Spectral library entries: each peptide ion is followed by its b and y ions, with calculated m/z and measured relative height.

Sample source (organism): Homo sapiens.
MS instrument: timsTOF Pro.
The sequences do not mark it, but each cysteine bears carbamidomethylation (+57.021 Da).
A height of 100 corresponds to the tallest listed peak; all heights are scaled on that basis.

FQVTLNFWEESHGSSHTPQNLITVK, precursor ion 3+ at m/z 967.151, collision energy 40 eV
246.181 59 y2
276.134 99 b2
347.229 64 y3
375.203 100 b3
456.779 84 y8^2
460.313 57 y4
476.250 39 b4
589.334 42 b5
691.375 67 y13^2
703.377 32 b6
803.421 80 y15^2
850.446 69 b7
867.942 76 y16^2
912.551 39 y8
932.463 83 y17^2
994.450 41 b17^2
1013.599 28 y9
1025.503 64 y18^2
1099.037 32 y19^2
1156.059 72 y20^2
1212.601 51 y21^2
1263.125 60 y22^2
1312.659 75 y23^2
1324.722 42 y12
1518.802 58 y14

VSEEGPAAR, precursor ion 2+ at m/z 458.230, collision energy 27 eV
414.246 95 y4
471.267 77 y5
600.310 56 y6
729.353 66 y7
816.385 100 y8

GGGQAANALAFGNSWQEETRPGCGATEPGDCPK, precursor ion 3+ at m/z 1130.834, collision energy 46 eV
371.167 57 b5
404.196 46 y3
442.204 63 b6
519.223 65 y4
556.247 99 b7
627.285 94 b8
673.279 48 y13^2
673.297 80 y6
740.369 40 b9
751.330 61 y14^2
801.854 83 y15^2
802.340 41 y7
811.406 100 b10
866.375 63 y16^2
930.896 83 y17^2
958.474 52 b11
994.925 96 y18^2
1023.475 44 b20^2
1031.446 60 y10
1087.965 47 y19^2
1100.512 49 b22^2
1131.481 77 y20^2
1188.503 35 y21^2
1217.013 37 y22^2
1290.547 56 y23^2
1326.066 48 y24^2
1345.551 53 y13
1382.608 15 y25^2
1418.127 68 y26^2
1475.148 75 y27^2
1510.667 32 y28^2
1546.185 37 y29^2

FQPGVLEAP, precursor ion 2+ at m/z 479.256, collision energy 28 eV
276.134 85 b2
429.234 81 y4
430.208 79 b4
529.277 100 b5
642.361 78 b6
682.377 89 y7
771.404 79 b7

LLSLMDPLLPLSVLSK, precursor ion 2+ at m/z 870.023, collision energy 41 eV
227.175 77 b2
314.207 34 b3
347.229 29 y3
427.292 45 b4
446.297 50 y4
533.329 13 y5
558.332 45 b5
673.359 47 b6
743.466 100 y7
770.412 33 b7
856.550 72 y8
969.634 16 y9
996.580 40 b9
1066.687 44 y10
1181.714 63 y11
1312.755 21 y12
1392.817 23 b13
1425.839 27 y13

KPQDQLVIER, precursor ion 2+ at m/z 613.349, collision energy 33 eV
304.162 6 y2
354.214 43 b3
417.246 40 y3
469.241 39 b4
516.314 24 y4
597.299 39 b5
629.398 100 y5
710.383 32 b6
757.457 25 y6
809.452 11 b7
872.484 66 y7
922.536 37 b8
1000.542 53 y8
1051.578 27 b9
1097.595 29 y9